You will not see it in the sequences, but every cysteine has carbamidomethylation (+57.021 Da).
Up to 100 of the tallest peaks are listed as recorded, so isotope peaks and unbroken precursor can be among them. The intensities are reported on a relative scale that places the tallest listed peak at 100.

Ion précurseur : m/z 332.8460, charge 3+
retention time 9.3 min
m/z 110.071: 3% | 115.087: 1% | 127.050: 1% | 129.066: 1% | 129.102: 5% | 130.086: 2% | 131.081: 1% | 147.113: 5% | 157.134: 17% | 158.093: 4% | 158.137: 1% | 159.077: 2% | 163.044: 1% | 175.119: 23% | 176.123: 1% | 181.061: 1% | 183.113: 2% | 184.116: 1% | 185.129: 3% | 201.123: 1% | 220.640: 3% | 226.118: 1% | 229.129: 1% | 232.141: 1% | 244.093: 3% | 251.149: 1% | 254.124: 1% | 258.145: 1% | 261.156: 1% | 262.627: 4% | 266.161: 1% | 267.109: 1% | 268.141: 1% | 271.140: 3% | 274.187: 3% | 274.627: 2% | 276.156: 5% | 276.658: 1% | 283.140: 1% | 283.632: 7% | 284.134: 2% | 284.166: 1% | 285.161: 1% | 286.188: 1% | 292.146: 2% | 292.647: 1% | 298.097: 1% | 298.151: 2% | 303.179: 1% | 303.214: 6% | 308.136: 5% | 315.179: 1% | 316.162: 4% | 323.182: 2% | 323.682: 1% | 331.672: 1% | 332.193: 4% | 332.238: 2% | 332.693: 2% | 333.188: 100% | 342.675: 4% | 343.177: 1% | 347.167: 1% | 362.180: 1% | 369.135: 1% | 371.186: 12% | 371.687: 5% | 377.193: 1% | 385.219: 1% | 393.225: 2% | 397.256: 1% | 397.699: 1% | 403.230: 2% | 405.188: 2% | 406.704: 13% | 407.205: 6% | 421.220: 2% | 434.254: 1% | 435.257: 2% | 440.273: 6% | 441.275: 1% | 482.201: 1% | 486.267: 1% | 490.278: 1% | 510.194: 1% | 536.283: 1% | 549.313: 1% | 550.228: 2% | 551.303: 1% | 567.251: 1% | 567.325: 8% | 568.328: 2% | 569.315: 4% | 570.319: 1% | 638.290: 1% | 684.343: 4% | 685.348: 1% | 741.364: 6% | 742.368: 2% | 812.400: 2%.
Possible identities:
- AIAGDEHKR | 0.99
Chemical formula: C41H69N15O14
Matched intensity: 40%
Source protein: Serine/threonine-protein phosphatase 5 (PPP5C, P53041)
Position in protein: 151-159
Species: Homo sapiens
Measured neutral mass: 995.516 Da
Order not fixed by the main ion series: A1-I2
Assigned peaks:
| m/z | ion |
|---|---|
| 110.07 | immonium H |
| 129.07 | int(AG) |
| 157.13 | a2 |
| 158.09 | y1-NH3 |
| 158.14 | a2 13C |
| 175.12 | y1 |
| 176.12 | y1 13C |
| 185.13 | b2 |
| 220.64 | y3^2 |
| 244.09 | int(AGD) |
| 266.16 | int(HK) |
| 267.11 | int(EH) |
| 276.16 | y4-H2O^2 |
| 276.66 | y4-H2O^2 13C |
| 285.16 | y4^2 |
| 286.19 | y2-NH3 |
| 303.21 | y2 |
| 342.68 | y5^2 |
| 343.18 | y5^2 13C |
| 362.18 | y6-H2O^2 |
| 371.19 | y6^2 |
| 371.69 | y6^2 13C |
| 397.70 | y7-H2O^2 |
| 406.70 | y7^2 |
| 407.21 | y7^2 13C |
| 440.27 | y3 |
| 441.28 | y3 13C |
| 551.30 | y4-H2O |
| 569.32 | y4 |
| 570.32 | y4 13C |
| 684.34 | y5 |
| 685.35 | y5 13C |
| 741.36 | y6 |
| 742.37 | y6 13C |
| 812.40 | y7 |

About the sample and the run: The sample was sourced from Homo sapiens. Conditions of this sample: clinical group: histologically normal; time: adult; material: ovary; extract: basic reversed-phase peptide fractionation; method: basic reversed-phase fractionation, LTQ Orbitrap Elite; fraction: 11. The protease used was trypsin. Precursors were fragmented using HCD.